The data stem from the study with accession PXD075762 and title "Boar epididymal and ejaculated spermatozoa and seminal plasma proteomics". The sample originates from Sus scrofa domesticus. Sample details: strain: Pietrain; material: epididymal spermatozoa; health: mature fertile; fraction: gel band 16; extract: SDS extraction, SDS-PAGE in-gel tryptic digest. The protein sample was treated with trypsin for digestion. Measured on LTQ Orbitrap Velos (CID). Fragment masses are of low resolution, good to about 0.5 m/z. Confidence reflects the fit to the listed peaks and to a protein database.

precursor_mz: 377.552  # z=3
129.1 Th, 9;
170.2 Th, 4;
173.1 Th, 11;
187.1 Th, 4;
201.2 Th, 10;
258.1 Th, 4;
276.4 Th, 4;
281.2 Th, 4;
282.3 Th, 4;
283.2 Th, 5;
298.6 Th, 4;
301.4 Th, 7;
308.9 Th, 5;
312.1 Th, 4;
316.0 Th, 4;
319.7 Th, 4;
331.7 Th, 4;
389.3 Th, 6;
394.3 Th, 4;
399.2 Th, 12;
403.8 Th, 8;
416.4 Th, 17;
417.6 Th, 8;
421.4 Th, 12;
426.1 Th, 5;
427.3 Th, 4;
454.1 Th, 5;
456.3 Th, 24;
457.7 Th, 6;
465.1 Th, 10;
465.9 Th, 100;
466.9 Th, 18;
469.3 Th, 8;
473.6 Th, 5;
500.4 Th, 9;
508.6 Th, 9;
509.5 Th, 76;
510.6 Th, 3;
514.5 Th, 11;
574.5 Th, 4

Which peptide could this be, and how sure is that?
{"LSVAKNELEK": "98%"}

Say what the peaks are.
y_8++ 465.9
y_9++ 509.5
y_7++ 416.4
a_2 173.1
b_2 201.2
y_1-H2O 129.1
y_4-H2O or y_9-H2O++ 500.4
y_3 389.3
y_2-H2O 258.1

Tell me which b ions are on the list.
b2.